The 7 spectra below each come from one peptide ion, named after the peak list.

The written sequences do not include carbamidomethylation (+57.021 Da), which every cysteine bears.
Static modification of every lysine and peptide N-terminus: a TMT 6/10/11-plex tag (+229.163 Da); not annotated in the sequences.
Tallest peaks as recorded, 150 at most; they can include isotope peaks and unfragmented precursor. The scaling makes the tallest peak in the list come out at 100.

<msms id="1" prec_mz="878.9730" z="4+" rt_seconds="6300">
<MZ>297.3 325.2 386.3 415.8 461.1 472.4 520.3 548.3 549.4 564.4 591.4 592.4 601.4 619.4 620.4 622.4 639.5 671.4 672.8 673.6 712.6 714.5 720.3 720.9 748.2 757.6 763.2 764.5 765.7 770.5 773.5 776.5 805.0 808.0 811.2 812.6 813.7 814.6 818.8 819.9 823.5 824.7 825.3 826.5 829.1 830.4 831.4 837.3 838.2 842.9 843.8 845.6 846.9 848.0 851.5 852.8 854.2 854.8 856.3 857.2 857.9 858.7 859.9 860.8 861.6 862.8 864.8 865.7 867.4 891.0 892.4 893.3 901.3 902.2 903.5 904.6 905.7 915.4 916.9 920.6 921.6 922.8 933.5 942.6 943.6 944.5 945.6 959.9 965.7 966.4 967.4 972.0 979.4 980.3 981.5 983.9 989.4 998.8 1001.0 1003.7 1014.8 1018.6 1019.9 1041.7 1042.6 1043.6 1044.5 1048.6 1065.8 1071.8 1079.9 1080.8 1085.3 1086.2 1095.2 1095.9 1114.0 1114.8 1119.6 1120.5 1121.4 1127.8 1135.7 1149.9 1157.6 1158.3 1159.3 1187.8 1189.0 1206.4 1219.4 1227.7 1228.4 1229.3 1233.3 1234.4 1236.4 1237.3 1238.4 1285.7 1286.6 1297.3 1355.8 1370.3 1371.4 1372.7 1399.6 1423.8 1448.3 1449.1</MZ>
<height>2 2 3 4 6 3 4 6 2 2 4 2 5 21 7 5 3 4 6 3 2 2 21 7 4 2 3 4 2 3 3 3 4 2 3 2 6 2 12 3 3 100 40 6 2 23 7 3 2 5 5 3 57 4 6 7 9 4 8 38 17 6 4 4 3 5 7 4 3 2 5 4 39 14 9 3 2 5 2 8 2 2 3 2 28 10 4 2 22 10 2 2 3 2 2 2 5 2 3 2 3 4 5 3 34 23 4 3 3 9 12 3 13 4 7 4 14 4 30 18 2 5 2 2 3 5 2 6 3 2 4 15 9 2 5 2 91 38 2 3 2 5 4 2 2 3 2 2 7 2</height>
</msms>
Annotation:
386.3: y3
639.5: y5
823.5: y7
920.6: y8
1048.6: y9
1119.6: y10
901.3: y16^2
1079.9: y17^2
720.3: y17^3
1236.4: y20^2
824.7: y20^3
857.9: y21^3
965.7: y25^3
1071.8: y28^3
548.3: b3
619.4: b4
773.5: b6
830.4: b7
943.6: b8
1042.6: b9
1355.8: b12
857.2: b13^2
1085.3: b17^2
1114.0: b28^3
622.4: y5-17
903.5: y8-17
520.3: a3
818.8: y20-18^3 or y20-17^3
1227.7: y20-17^2 or y20-18^2
549.4: b3 iso1
620.4: b4 iso1
831.4: b7 iso1
904.6: y8-17 iso1
921.6: y8 iso1
944.5: b8 iso1
1043.6: b9 iso1
1120.5: y10 iso1
Hits:
1. ACSAPGGLVPSEKPPMMPQAQPAIPRPNR (prob. 0.99)

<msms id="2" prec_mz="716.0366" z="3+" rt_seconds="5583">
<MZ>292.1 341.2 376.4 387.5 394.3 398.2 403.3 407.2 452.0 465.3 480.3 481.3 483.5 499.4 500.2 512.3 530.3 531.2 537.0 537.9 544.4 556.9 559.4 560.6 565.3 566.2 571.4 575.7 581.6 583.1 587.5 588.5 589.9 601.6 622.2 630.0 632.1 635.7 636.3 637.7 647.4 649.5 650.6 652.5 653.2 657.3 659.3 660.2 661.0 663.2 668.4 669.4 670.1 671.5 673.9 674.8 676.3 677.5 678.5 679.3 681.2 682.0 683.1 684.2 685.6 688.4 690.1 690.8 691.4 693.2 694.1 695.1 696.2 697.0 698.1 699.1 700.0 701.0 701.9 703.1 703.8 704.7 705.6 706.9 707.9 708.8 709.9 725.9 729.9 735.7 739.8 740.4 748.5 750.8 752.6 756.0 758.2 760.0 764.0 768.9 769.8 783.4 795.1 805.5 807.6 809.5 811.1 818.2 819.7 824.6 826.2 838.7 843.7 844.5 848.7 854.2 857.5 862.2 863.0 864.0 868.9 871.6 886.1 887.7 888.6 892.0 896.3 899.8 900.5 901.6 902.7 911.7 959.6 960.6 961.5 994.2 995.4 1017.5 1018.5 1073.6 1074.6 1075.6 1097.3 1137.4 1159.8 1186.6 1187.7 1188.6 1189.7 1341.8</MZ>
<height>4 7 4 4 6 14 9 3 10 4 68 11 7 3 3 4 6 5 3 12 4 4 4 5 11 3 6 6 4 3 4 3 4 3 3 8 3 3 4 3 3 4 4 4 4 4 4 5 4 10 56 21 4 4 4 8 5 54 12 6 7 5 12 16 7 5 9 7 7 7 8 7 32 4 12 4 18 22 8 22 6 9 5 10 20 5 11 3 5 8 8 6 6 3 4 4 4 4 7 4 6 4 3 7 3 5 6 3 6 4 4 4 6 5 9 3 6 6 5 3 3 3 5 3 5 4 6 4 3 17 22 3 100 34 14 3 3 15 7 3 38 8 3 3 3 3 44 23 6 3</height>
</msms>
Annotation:
571.4: y6
668.4: y7
805.5: y8
403.3: y8^2
959.6: y10
480.3: y10^2
565.3: y12^2
530.3: b4
677.5: b5
902.7: b8
452.0: b8^2
1017.5: b9
1074.6: b10
537.9: b10^2
1187.7: b11
1341.8: b13
739.8: b14^2
669.4: y7 iso1
678.5: b5 iso1
960.6: y10 iso1
1018.5: b9 iso1
1075.6: b10 iso1
1188.6: b11 iso1
Hits:
1. GVSGFPGADGIPGHPGQGGPR (prob. 0.99)

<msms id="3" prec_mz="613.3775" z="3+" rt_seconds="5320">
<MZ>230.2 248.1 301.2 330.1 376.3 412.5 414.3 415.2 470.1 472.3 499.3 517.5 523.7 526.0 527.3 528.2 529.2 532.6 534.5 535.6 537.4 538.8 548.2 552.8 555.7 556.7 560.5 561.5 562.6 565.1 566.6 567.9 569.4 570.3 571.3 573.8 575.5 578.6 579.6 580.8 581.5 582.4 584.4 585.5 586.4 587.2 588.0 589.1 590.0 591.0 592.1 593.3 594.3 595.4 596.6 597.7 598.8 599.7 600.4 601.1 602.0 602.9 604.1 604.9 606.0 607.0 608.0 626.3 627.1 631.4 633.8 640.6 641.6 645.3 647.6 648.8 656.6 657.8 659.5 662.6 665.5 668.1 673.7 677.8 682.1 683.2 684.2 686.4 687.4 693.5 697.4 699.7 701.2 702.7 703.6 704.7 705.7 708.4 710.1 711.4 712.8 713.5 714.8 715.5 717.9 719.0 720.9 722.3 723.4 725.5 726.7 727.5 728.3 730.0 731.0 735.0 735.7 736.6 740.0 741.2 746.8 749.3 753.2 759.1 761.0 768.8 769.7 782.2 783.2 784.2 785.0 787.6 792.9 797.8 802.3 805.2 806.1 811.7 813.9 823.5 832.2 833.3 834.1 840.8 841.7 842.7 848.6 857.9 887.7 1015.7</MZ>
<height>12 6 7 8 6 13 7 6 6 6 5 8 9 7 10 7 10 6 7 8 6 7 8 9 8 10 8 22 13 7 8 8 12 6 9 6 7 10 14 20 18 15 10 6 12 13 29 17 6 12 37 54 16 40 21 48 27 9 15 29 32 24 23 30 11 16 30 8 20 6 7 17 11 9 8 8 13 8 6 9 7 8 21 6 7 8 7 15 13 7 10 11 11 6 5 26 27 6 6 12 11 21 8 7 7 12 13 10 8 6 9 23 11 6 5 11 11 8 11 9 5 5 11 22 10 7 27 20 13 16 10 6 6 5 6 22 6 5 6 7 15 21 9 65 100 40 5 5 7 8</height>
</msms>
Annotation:
686.4: y4
656.6: y9^2
769.7: y11^2
301.2: b1
414.3: b2
527.3: b3
640.6: b4
787.6: b5
1015.7: b7
784.2: b10^2
Hits:
1. AILIFNNHGKPR (prob. 0.90)

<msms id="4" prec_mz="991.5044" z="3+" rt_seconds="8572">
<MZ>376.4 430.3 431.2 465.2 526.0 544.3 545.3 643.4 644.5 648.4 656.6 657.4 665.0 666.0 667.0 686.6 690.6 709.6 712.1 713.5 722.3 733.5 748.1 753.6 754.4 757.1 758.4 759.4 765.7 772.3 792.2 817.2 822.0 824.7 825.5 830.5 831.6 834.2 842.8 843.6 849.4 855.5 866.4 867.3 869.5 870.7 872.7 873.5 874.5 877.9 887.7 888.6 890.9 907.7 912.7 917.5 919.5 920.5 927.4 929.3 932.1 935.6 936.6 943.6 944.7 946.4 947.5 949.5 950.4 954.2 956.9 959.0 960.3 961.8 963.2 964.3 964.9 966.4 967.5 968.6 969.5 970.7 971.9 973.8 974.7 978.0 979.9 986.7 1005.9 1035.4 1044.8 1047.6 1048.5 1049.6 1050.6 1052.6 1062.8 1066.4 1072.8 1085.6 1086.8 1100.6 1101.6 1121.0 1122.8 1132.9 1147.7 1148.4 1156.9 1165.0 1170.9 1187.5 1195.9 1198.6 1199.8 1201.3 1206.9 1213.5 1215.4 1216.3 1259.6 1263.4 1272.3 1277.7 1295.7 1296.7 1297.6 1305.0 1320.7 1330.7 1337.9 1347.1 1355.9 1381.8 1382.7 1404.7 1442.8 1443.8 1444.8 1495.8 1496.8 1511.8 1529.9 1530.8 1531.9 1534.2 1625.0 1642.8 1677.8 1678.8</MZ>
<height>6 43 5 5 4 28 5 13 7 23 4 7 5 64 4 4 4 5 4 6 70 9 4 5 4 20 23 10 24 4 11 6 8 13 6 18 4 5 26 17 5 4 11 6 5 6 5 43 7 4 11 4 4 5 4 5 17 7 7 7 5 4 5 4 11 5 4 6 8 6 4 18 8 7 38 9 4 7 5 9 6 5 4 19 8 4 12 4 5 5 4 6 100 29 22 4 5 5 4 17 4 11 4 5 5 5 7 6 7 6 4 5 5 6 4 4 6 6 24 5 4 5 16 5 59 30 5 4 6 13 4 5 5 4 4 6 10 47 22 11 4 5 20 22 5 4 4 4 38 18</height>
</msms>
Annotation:
430.3: y4
544.3: y5
643.4: y6
758.4: y7
873.5: y8
1085.6: y10
1198.6: y11
1295.7: y12
648.4: y12^2
1442.8: y13
1529.9: y14
765.7: y14^2
1642.8: y15
822.0: y15^2
963.2: y18^2
733.5: b5
919.5: b6
1048.5: b7
1259.6: b9
1330.7: b10
666.0: b10^2
1443.8: b11
1530.8: b12
1677.8: b13
944.7: b15^2
1215.4: b20^2
1272.3: b21^2
830.5: b13-18^2
722.3: y13^2 or b11^2
757.1: b12-18^2 or y14-17^2
431.2: y4 iso1
545.3: y5 iso1
759.4: y7 iso1
874.5: y8 iso1
920.5: b6 iso1
1049.6: b7 iso1
1086.8: y10 iso1
1296.7: y12 iso1
1444.8: b11 iso1
1531.9: b12 iso1
1678.8: b13 iso1
Hits:
1. SEASEWEPNAISFPLVLDDVNPSAR (prob. 0.90)

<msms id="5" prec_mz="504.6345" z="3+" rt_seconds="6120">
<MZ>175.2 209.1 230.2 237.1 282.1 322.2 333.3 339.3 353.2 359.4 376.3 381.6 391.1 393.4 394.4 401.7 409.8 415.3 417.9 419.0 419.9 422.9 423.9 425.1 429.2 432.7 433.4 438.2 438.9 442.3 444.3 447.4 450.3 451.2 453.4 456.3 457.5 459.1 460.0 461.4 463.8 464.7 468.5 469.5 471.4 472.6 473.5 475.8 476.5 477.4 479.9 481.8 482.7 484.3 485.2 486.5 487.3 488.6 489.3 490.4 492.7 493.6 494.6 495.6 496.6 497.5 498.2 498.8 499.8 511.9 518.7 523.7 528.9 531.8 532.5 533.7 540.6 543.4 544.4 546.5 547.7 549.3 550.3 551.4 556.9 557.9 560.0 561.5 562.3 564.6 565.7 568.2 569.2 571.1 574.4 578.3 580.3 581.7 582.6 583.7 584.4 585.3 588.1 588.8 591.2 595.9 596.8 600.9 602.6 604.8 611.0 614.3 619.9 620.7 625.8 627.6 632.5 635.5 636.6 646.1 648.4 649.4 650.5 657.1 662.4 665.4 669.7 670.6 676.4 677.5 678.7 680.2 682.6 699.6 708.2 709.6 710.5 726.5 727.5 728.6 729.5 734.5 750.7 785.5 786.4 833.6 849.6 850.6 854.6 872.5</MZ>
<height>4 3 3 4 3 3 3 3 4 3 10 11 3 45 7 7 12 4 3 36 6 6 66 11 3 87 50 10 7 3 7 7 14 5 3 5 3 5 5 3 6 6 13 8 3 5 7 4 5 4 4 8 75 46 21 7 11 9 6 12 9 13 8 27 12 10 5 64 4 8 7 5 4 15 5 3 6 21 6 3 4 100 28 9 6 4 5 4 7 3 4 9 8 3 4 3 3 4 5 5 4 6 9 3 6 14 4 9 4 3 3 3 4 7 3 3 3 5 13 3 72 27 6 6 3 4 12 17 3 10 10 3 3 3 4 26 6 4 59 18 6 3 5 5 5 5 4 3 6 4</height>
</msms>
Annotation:
175.2: y1
322.2: y2
450.3: y3
549.3: y4
648.4: y5
785.5: y6
393.4: y6^2
872.5: y7
543.4: b3
727.5: b5
432.7: b6^2
482.7: b7^2
531.8: b8^2
595.9: b9^2
669.7: b10^2
423.9: b6-18^2
498.8: precursor-18^3
451.2: y3 iso1
544.4: b3 iso1
550.3: y4 iso1
649.4: y5 iso1
728.6: b5 iso1
Hits:
1. LLSPSHVVQFR (prob. 0.99)

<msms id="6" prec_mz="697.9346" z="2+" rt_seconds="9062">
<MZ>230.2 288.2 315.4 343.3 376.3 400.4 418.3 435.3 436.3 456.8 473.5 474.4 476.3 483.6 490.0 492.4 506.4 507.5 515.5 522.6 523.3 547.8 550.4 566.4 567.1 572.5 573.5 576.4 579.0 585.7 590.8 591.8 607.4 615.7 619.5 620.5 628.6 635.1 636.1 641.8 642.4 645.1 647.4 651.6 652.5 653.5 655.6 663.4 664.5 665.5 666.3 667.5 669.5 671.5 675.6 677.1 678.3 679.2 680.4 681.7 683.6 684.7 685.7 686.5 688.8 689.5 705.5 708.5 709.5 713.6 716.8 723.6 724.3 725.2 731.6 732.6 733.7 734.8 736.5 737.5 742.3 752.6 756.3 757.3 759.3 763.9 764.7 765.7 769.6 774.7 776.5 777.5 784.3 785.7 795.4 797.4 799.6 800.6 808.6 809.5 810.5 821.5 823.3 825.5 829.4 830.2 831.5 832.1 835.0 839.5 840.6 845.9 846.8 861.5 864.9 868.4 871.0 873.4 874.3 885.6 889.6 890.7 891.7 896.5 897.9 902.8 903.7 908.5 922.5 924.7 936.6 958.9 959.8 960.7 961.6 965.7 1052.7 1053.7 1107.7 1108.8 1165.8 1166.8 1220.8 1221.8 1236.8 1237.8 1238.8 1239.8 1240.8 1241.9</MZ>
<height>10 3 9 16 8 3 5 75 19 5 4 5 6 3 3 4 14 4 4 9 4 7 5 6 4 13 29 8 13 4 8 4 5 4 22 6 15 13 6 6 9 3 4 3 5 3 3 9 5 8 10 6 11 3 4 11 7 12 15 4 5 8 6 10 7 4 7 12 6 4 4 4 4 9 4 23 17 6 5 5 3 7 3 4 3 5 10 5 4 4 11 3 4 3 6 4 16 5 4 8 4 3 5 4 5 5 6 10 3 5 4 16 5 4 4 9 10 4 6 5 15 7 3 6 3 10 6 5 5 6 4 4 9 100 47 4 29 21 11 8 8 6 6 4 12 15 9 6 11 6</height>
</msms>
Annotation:
435.3: y3
550.4: y4
663.4: y5
776.5: y6
889.6: y7
1052.7: y8
343.3: b1
506.4: b2
619.5: b3
732.6: b4
960.7: b6
1107.7: b7
1220.8: b8
418.3: y3-17
315.4: a1
436.3: y3 iso1
507.5: b2 iso1
620.5: b3 iso1
777.5: y6 iso1
890.7: y7 iso1
961.6: b6 iso1
1053.7: y8 iso1
1108.8: b7 iso1
1221.8: b8 iso1
Hits:
1. LYLILDFLR (prob. 0.99)

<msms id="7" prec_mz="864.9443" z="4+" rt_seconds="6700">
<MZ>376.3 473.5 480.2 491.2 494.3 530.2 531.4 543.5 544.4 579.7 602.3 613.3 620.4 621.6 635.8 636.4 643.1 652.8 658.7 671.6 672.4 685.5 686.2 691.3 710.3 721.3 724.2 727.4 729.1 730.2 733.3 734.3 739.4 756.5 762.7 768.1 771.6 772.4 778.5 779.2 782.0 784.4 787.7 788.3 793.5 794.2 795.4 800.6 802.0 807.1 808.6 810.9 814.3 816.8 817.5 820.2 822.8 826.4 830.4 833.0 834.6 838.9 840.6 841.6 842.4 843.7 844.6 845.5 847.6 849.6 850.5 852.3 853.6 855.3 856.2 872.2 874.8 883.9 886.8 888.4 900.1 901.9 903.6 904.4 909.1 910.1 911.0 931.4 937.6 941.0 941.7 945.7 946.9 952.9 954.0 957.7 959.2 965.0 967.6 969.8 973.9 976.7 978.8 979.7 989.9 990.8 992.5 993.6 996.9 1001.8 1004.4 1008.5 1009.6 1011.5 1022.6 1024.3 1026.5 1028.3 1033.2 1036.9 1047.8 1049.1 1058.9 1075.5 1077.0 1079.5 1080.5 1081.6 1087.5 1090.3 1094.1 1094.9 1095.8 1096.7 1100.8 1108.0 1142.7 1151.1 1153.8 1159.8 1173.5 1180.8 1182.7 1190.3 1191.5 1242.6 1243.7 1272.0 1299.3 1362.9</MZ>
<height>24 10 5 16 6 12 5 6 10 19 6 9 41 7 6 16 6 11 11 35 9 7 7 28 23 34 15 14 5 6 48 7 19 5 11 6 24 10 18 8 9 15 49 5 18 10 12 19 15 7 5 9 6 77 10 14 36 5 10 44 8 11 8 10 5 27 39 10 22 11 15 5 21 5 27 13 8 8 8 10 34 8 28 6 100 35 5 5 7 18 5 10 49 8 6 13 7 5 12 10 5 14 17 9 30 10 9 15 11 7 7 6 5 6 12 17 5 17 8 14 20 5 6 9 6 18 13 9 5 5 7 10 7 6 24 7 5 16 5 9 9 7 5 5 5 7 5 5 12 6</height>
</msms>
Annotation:
376.3: y1
491.2: y2
620.4: y3
733.3: y4
992.5: y6
1079.5: y7
1242.6: y8
820.2: y12^2
1094.1: y17^2
671.6: b9^2
721.3: b10^2
771.6: b11^2
978.8: b14^2
822.8: b19^3
1362.9: b21^2
909.1: b21^3
946.9: b22^3
602.3: y3-18
621.6: y3 iso1
734.3: y4 iso1
1080.5: y7 iso1
1243.7: y8 iso1
Hits:
1. DGKNNVAIAVTYNHDGSYSMQIEDK (prob. 0.99)

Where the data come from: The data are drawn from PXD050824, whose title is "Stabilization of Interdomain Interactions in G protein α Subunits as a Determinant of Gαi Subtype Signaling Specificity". The sample was taken from Homo sapiens. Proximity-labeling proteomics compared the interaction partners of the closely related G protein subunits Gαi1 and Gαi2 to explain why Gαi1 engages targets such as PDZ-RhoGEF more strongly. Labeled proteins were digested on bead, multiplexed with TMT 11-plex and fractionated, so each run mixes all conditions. enzyme=trypsin. Recorded with CID fragmentation (instrument: Orbitrap Fusion). Fragments were measured at unit resolution, so match them within 0.5 m/z.